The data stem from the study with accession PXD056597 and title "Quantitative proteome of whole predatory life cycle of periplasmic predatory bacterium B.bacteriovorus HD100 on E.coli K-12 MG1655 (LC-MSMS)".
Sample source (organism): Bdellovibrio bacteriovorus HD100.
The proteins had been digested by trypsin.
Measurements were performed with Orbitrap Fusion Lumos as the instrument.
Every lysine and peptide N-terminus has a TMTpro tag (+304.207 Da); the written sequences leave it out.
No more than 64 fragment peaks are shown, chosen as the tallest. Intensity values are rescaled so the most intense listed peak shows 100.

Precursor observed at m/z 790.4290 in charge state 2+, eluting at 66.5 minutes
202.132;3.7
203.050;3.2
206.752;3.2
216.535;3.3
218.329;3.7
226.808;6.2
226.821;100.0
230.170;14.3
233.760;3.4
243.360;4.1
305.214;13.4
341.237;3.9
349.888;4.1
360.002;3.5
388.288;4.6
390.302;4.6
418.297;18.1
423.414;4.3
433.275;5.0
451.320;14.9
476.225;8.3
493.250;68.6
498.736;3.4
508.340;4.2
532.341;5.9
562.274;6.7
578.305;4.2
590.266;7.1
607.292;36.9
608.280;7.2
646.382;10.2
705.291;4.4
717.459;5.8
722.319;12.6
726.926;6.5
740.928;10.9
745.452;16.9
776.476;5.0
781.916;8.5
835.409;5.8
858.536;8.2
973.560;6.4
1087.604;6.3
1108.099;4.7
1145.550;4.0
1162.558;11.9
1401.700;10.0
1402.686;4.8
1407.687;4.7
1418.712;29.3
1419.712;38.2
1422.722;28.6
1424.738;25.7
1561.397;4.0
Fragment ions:
* 493.250 = y(4)
* 608.280 = y(5) +D
* 722.319 = y(6) +N
* 835.409 = y(7) +L
* 1162.558 = y(10) +NNV
* 418.297 = b(1) +L
* 532.341 = b(2) +N
* 646.382 = b(3) +N
* 745.452 = b(4) +V
* 858.536 = b(5) +L
* 1087.604 = b(7) +ND
* 476.225 = y(4)-NH3
* 590.266 = y(5)-H2O
* 705.291 = y(6)-NH3
* 390.302 = a(1)
* 717.459 = a(4)
* 781.916 = p-NH3^2+
* 305.214 = cleaved tag
What it could be: {"LNNVLNDNFGR": "low, 60%", "LNNVLNNDFGR": "very low, 10%", "other": "very low, 30%"}
Two adjacent residues could be the other way round.